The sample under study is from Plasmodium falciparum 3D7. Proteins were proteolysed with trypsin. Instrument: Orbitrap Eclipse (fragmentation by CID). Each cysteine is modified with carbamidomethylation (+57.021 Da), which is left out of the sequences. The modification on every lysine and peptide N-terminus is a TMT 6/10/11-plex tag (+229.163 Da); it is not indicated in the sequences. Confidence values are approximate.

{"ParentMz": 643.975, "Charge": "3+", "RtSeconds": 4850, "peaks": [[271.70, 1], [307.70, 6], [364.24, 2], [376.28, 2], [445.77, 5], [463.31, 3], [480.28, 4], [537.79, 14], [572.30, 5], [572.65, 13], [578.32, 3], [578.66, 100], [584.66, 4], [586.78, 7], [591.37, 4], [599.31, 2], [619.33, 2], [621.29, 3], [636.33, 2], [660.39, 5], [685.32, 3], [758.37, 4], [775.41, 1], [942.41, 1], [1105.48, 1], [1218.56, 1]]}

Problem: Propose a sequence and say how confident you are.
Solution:
* LRDIYS(ph)DS(ph)QSK (prob. 99%)

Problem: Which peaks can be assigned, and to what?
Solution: 537.79 = b7-H3PO4++; 586.78 = b7++; 307.70 = b3++; 660.39 = y4-H3PO4; 445.77 = b5++; 758.37 = y4; 480.28 = b6-H3PO4++; 591.37 = y3; 463.31 = y2; 685.32 = b9-H3PO4++; 621.29 = b8-H3PO4++; 364.24 = b4++; 376.28 = y1; 942.41 = y6-H3PO4; 1218.56 = y8-H3PO4; 775.41 = y5-H3PO4; 1105.48 = y7-H3PO4

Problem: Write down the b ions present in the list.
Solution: b3, b4, b5 and b7.

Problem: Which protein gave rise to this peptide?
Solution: Uncharacterized protein (PF3D7_0203600, O96137), residues 225 to 235.

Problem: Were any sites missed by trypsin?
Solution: 1 (after R2).

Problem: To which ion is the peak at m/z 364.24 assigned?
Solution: m/z 364.24 is identified as b4++, representing the first 4 residues (LRDI), charge 2+.